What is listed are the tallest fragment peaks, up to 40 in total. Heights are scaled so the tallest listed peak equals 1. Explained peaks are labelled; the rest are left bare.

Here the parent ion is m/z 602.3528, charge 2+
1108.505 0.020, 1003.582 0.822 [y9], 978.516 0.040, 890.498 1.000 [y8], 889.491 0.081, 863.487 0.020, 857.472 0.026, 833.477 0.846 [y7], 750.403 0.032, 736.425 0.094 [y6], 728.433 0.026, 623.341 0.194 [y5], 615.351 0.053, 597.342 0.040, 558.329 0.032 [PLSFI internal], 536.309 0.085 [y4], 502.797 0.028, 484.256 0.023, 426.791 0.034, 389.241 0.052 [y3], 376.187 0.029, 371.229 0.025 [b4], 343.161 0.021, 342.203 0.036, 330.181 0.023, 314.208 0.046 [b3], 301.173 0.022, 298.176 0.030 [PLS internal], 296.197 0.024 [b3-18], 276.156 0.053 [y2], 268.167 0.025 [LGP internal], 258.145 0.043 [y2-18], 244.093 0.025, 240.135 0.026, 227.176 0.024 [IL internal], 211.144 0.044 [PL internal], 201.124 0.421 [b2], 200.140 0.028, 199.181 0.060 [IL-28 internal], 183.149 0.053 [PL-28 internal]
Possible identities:
* SILGPLSFIEK (secure, 99%)
Error: -0.0 ppm; Cleavages seen: 8 of 10; Organism: Saccharomyces cerevisiae; Order not fixed by the main ion series: S1-I2, E10-K11

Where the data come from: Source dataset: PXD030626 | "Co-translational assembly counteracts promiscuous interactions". Sample source (organism): Saccharomyces cerevisiae. Strep-Tactin affinity pull-down eluates reduced (TCEP), alkylated (IAA), S-trap tryptic digestion, OASIS desalting; nano-LC C18 (50 cm) 90 min gradient, data-dependent HCD on Orbitrap Fusion Lumos. Sample conditions: material: affinity pull-down eluate. Digestion of the proteins employed trypsin. Run on Orbitrap Fusion Lumos. Where isotope peaks gave a fragment's charge, it was converted to its singly charged m/z.